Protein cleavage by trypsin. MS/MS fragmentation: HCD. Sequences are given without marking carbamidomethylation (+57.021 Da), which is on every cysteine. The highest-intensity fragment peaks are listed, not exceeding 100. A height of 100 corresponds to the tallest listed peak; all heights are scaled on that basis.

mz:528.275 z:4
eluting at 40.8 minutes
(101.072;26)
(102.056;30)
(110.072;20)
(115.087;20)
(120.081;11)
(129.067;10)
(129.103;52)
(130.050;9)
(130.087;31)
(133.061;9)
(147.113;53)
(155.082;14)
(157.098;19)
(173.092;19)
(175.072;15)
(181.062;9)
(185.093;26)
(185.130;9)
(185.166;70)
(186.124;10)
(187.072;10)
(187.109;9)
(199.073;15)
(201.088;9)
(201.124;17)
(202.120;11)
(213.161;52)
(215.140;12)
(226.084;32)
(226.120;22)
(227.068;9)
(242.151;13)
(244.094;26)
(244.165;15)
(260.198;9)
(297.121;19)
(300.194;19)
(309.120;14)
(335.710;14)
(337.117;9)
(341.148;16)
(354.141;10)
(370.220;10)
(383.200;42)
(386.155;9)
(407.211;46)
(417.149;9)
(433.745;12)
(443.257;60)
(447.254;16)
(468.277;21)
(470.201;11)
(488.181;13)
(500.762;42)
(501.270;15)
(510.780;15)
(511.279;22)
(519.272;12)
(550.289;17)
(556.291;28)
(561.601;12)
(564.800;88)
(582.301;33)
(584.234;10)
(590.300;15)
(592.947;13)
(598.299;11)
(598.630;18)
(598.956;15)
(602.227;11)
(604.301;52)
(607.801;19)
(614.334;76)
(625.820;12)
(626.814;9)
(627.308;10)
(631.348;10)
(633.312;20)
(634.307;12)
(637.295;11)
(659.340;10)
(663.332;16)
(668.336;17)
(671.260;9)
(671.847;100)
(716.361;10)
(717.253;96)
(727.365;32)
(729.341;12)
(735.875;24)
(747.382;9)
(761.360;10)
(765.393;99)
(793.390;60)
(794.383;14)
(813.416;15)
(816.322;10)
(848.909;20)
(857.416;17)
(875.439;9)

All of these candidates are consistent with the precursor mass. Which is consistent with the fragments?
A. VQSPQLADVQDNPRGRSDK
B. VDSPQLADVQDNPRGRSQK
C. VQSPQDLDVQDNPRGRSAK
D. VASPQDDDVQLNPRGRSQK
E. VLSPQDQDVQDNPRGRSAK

E fits best.

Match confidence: secure
Annotated peaks:
671.847  y12^2+
564.800  y10^2+
614.334  y11^2+
185.166  a2
443.257  y8^2+
793.390  y14^2+
147.113  y1
213.161  b2
604.301  y16^3+
129.103  y1-H2O
727.365  y13-NH3^2+
130.087  y1-NH3
556.291  y10-NH3^2+
101.072  Imm-Q
735.875  y13^2+
848.909  y15-NH3^2+
633.312  y17^3+
300.194  b3
857.416  y15^2+
201.124  y2-NH3
663.332  y12-NH3^2+
341.148  internal PQD
584.234  internal PQDQD